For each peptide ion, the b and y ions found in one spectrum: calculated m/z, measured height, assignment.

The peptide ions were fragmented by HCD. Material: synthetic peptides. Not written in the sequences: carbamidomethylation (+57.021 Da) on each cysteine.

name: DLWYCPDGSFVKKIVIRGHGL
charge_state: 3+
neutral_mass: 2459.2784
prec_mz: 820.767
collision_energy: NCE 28
moz: [229.118, 326.182, 383.204, 415.198, 539.305, 560.869, 578.261, 652.389, 738.292, 751.457, 755.964, 813.478, 862.004, 864.541, 942.020, 992.636, 1023.551, 1116.591, 1120.731]
abundance: [110, 20, 20, 360, 30, 20, 70, 30, 40, 90, 160, 30, 999, 90, 799, 50, 659, 110, 50]
ion: ["b2", "y3", "y4", "b3", "y5", "y10^2", "b4", "y6", "b5", "y7", "y14^2", "y15^2", "y16^2", "y8", "y17^2", "y9", "y18^2", "y19^2", "y10"]

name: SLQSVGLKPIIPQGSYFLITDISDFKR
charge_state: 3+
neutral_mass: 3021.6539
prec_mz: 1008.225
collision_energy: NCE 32
moz: [175.119, 201.123, 303.214, 329.182, 383.216, 416.214, 440.730, 450.282, 491.254, 547.796, 565.309, 572.304, 604.338, 652.341, 677.872, 685.388, 709.922, 753.438, 759.404, 765.425, 813.483, 831.430, 834.970, 880.452, 908.504, 910.536, 943.986, 981.500, 1000.528, 1023.620, 1094.584, 1105.596, 1136.704, 1169.644, 1207.668, 1254.697, 1347.747, 1354.737, 1361.815, 1411.776, 1418.837, 1505.869, 1517.800, 1604.832, 1661.853, 1668.932, 1816.000, 1886.965]
abundance: [250, 160, 40, 170, 30, 130, 20, 320, 70, 80, 90, 100, 30, 280, 50, 150, 30, 50, 30, 490, 60, 30, 20, 380, 30, 30, 290, 999, 40, 130, 739, 60, 709, 40, 460, 30, 20, 280, 30, 20, 20, 30, 80, 30, 100, 30, 20, 110]
ion: ["y1", "b2", "y2", "b3", "y6^2", "b4", "y7^2", "y3", "y8^2", "y9^2", "y4", "b6", "y10^2", "y5", "y11^2", "b7", "b14^2", "b15^2", "y12^2", "y6", "b8", "y14^2", "b16^2", "y7", "b17^2", "b9", "y16^2", "y8", "y17^2", "b10", "y9", "y19^2", "b11", "y20^2", "y10", "y22^2", "y24^2", "y11", "b13", "y25^2", "b14", "b15", "y12", "y13", "y14", "b16", "b17", "y16"]

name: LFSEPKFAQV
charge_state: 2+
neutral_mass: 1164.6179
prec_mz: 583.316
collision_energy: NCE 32
moz: [118.086, 246.145, 261.160, 317.182, 345.203, 348.192, 464.250, 477.234, 592.345, 689.398, 702.382, 818.441, 849.451, 905.473, 920.488, 1048.546, 1052.541]
abundance: [130, 60, 480, 20, 20, 110, 30, 20, 50, 999, 10, 60, 40, 500, 90, 50, 90]
ion: ["y1", "y2", "b2", "y3", "y6^2", "b3", "y4", "b4", "y5", "y6", "b6", "y7", "b7", "y8", "b8", "b9", "y9"]

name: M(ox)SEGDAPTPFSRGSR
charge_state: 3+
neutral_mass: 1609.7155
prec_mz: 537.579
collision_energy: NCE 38
moz: [175.119, 235.075, 319.172, 364.117, 403.717, 454.241, 502.767, 538.286, 595.799, 624.310, 688.831, 732.347, 806.427, 1004.527]
abundance: [60, 110, 30, 40, 190, 60, 500, 999, 90, 280, 140, 120, 50, 20]
ion: ["y1", "b2", "y3", "b3", "y7^2", "y8^2", "y9^2", "y10^2", "y11^2", "y12^2", "y13^2", "y14^2", "y7", "y9"]